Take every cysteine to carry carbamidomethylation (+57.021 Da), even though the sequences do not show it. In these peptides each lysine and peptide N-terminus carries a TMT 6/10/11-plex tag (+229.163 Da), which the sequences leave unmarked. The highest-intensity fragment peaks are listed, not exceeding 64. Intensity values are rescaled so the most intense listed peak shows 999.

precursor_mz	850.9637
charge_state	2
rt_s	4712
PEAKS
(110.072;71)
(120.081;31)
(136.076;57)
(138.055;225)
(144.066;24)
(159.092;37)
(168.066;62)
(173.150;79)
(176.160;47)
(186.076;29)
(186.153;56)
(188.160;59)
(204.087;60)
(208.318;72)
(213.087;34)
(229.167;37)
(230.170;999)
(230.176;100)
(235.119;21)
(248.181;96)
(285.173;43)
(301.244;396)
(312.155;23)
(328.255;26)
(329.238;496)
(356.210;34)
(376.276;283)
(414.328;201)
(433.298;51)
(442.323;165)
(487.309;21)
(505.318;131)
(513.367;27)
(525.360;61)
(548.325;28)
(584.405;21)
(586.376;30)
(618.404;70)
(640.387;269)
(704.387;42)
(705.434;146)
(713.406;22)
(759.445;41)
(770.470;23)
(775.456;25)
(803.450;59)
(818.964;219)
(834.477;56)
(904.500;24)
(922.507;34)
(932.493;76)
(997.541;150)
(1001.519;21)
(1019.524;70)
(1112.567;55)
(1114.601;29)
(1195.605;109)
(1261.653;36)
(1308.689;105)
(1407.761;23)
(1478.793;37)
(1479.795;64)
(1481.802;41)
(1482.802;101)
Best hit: VIM[+15.9949]DYESLEK (confidence 99%)
PTMs: oxidation on M3
Molecular formula: C70[13C]8H127N13[15N]2O24S
Monoisotopic mass: 1699.9108 Da
Precursor error: +1.2 ppm
Share of listed intensity explained: 69%
Cleavages seen: 9 of 9
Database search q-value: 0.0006
Protein's organism: Homo sapiens
Neutral mass: 1699.913 Da
Stretches of unproven order: none
Matched peaks:
136.076 → Y immonium
230.170 → intact tag
301.244 → a1
329.238 → b1
376.276 → y1
414.328 → a2
442.323 → b2
487.309 → y2-H2O
505.318 → y2
525.360 → b3-CH4SO
618.404 → y3
640.387 → b4-CH4SO
704.387 → b4
705.434 → y4
803.450 → b5-CH4SO
818.964 → p-CH4SO^2
834.477 → y5
932.493 → b6-CH4SO
997.541 → y6
1019.524 → b7-CH4SO
1112.567 → y7
1195.605 → y8-CH4SO
1261.653 → b9-CH4SO
1308.689 → y9-CH4SO

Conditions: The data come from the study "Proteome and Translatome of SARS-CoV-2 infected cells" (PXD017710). The biological material was derived from Homo sapiens. Recorded for this sample: run type: fraction series; material: cells; fraction: 4. The digestion used trypsin. Recorded with HCD fragmentation (instrument: Q Exactive HF).